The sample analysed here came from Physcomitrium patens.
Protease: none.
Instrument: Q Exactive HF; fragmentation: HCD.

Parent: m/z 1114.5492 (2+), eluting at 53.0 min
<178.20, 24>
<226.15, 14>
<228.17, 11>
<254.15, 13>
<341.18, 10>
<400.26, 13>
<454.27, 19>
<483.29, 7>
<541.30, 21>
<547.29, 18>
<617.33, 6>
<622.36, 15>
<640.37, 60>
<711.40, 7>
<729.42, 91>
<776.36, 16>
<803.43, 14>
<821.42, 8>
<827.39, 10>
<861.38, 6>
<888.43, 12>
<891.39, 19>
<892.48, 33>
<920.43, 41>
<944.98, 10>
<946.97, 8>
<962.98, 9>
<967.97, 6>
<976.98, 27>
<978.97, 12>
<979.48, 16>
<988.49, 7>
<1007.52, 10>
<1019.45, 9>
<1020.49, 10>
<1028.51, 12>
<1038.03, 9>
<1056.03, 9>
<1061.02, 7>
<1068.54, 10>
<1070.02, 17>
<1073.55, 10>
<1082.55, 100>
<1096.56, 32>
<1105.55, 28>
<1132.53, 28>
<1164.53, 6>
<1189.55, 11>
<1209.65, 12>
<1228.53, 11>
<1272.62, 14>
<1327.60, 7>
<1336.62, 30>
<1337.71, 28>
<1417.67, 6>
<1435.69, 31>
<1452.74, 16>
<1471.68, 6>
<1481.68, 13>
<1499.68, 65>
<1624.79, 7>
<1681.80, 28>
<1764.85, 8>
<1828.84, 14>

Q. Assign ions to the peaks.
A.
m/z 729.42: y7
m/z 892.48: y8
m/z 1096.56: y10
m/z 1209.65: y11
m/z 1337.71: y13
m/z 1452.74: y14
m/z 1624.79: y16
m/z 1681.80: y17
m/z 1828.84: y18
m/z 978.97: y19++
m/z 1028.51: y20++
m/z 400.26: b4
m/z 547.29: b5
m/z 776.36: b8
m/z 891.39: b9
m/z 1019.45: b11
m/z 1132.53: b12
m/z 1189.55: b13
m/z 1336.62: b14
m/z 1499.68: b15
m/z 920.43: b18++
m/z 976.98: b19++
m/z 1020.49: b20++
m/z 1070.02: b21++
m/z 711.40: y7-H2O
m/z 1764.85: y18-CH4SO
m/z 946.97: y19-CH4SO++
m/z 254.15: b3-H2O
m/z 483.29: b5-CH4SO
m/z 827.39: b9-CH4SO
m/z 1068.54: b12-CH4SO
m/z 1272.62: b14-CH4SO
m/z 1435.69: b15-CH4SO
m/z 1481.68: b15-H2O
m/z 967.97: b19-H2O++
m/z 1061.02: b21-H2O++
m/z 1471.68: a15
m/z 1082.55: parent-CH4SO++
m/z 1105.55: parent-H2O++
m/z 226.15: internal-PK
m/z 228.17: internal-VK
m/z 341.18: internal-PKD
m/z 454.27: internal-PKDI
m/z 541.30: internal-PKDIS
m/z 640.37: internal-PKDISV
m/z 979.48: y19++ 13C

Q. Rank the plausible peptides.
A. ATVKM[Oxidation]GGDDGALGFYPKDISVA, probability 0.99

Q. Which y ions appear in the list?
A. y7, y8, y10, y11, y13, y14, y16, y17, y18, y19 and y20.

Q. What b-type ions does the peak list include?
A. b4, b5, b8, b9, b11, b12, b13, b14, b15, b18, b19, b20 and b21.